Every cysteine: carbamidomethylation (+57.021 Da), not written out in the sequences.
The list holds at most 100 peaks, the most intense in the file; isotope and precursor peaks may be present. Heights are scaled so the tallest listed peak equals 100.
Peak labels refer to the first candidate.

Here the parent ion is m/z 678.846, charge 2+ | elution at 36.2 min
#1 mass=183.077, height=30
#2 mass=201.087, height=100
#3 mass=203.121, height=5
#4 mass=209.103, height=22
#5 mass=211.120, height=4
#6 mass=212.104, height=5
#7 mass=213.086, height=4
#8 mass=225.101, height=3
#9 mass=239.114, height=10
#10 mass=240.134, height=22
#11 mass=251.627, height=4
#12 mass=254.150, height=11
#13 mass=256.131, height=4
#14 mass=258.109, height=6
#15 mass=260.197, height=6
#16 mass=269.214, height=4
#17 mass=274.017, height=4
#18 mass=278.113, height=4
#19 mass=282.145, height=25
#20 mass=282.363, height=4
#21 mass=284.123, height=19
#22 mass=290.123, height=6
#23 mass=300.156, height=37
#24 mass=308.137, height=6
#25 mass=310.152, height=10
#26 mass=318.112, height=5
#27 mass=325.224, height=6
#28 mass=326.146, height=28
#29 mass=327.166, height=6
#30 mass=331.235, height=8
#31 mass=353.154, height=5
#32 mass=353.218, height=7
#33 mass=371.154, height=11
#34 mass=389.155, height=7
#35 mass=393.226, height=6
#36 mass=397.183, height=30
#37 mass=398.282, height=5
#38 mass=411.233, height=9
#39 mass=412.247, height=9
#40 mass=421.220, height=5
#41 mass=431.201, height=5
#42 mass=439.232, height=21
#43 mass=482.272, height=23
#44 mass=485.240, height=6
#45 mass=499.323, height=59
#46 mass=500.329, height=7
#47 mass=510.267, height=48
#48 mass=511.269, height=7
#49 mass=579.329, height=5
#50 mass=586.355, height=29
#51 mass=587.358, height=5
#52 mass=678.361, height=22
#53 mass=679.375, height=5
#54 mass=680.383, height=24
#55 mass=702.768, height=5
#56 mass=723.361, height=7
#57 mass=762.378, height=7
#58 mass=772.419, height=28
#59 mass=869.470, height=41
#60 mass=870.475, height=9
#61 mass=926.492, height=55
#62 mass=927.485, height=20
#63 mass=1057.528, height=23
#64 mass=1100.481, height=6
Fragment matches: y2 at 260.197, y3 at 331.235, y5 at 499.323, y6 at 586.355, y8 at 772.419, y9 at 869.470, y10 at 926.492, y11 at 1057.528, b2 at 201.087, b3 at 300.156, b2-H2O at 183.077, b3-H2O at 282.145, int GPG at 212.104, int PAA at 240.134, int SPA at 256.131, int PGE at 284.123, int SPAA at 327.166, int PAAL at 353.218, int PGES at 371.154, y5 isotope at 500.329, y6 isotope at 587.358, y9 isotope at 870.475
Likeliest peptide: EAVMGPGESPAALK
Confidence in the match: 99%
Modified residues: none; Elemental formula: C58H97N15O20S; Bonds covered: 9 of 13; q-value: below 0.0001; From protein: Nucleoside diphosphate kinase (LMXM_34_3870, E9B6R5); Location: 183-196; Organism: Leishmania mexicana; Precursor neutral mass: 1355.677 Da; Residues whose order the peaks leave open: E1-A2, G7-E8, P10-A11, L13-K14

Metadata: The biological material was derived from Leishmania mexicana MHOM/GT/2001/U1103. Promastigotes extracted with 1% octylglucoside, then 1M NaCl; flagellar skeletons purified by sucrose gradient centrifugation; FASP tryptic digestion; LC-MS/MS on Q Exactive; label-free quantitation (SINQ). Experimental condition: strain: MHOM/GT/2001/U1103 Cas9 T7; material: flagellar skeletons (axonemes) of promastigotes; genotype: parental (Cas9 T7); extract: detergent- and salt-insoluble flagellar skeleton fraction. Digestion of the proteins employed trypsin. Tandem mass spectra were obtained on Q Exactive by means of HCD fragmentation.